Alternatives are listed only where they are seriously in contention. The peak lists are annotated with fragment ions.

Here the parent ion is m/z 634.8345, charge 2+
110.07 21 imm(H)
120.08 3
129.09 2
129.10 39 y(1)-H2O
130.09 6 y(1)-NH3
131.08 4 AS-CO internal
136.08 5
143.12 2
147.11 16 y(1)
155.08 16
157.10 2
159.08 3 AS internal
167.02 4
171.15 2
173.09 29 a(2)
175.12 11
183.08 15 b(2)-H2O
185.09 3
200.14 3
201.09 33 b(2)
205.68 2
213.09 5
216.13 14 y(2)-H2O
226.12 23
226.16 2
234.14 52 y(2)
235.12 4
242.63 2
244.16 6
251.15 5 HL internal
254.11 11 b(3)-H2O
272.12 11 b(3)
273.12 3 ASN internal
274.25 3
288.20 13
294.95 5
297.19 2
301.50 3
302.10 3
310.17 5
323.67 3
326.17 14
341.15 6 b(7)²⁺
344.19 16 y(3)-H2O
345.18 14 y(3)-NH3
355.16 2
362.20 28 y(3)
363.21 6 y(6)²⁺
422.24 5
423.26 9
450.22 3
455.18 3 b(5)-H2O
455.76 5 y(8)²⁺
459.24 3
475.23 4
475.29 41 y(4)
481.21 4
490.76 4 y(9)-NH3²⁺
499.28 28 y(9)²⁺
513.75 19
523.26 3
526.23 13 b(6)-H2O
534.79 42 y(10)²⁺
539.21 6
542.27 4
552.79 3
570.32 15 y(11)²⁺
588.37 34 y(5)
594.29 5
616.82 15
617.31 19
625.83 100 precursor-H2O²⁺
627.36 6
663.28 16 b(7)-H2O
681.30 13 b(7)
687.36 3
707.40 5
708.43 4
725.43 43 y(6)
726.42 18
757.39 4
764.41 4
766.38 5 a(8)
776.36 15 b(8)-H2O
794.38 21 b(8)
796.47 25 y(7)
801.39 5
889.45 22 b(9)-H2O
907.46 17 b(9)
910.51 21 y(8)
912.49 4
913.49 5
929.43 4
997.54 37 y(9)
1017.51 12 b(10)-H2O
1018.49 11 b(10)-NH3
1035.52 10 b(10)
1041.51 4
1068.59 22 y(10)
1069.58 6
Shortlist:
- EAASNAHLLQSK [secure]
Modifications: none
Monoisotopic mass: 1267.6521 Da
Precursor error: +1.9 ppm
From protein: Ras-responsive element-binding protein 1 (RREB1, Q92766)
Position in protein: 555-566
Protein's organism: Homo sapiens
Residues whose order the peaks leave open: none

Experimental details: Taxonomy: Homo sapiens. Fragmented using HCD.